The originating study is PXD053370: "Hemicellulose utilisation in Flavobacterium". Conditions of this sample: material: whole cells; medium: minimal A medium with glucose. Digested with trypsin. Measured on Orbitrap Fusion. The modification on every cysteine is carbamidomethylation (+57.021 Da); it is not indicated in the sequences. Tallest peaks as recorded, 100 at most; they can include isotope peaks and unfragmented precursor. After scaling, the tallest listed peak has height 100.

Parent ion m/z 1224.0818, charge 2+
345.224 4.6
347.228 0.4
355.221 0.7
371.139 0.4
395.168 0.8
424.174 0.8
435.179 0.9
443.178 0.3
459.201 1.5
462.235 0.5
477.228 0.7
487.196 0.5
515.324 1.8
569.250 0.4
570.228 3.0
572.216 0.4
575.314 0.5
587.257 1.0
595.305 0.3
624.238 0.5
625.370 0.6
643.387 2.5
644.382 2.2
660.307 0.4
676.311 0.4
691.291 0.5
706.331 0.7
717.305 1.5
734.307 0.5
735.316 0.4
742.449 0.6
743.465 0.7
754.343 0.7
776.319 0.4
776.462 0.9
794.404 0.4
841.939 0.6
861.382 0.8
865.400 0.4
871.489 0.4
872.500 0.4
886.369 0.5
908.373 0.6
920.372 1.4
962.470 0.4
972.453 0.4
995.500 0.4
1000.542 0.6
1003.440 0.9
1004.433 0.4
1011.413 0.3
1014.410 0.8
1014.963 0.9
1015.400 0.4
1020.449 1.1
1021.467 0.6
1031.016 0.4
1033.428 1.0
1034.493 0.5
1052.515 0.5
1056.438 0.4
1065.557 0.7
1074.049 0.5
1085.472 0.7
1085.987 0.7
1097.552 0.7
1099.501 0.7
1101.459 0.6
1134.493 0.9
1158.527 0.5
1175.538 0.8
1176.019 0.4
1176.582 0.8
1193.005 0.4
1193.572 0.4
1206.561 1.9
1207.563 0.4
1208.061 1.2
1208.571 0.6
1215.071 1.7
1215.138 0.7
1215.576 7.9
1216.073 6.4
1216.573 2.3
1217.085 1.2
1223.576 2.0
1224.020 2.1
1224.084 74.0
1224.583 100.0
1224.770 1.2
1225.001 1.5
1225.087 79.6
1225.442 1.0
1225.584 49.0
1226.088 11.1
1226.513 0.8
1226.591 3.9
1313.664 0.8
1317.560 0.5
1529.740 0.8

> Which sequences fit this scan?
QQMAQFGQTNPTDEEVQGIVAR (near certain, 99%)

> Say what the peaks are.
345.224  y3
515.324  y5
643.387  y6
742.449  y7
871.489  y8
1000.542  y9
1313.664  y12
459.201  b4
587.257  b5
1020.449  b9
1134.493  b10
1097.552  y10-H2O
371.139  b3-NH3
569.250  b5-H2O
570.228  b5-NH3
717.305  b6-NH3
1003.440  b9-NH3
1215.071  parent-H2O^2+
1215.576  parent-NH3^2+
1224.084  parent^2+
443.178  int PTDE
572.216  int PTDEE
872.500  y8 isotope
1216.073  parent-NH3^2+ isotope
1216.573  parent-NH3^2+ 2nd isotope
1224.583  parent^2+ isotope
1225.087  parent^2+ 2nd isotope
1225.584  parent^2+ 3rd isotope

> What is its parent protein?
Trigger factor (SAMN02927916_0191, A0ABY0M5A3, Flavobacterium anhuiense), residues 372 to 393; it is shared, with other genes numbering 2.

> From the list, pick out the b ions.
b4, b5, b9 and b10.

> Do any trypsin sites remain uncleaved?
Count: 0.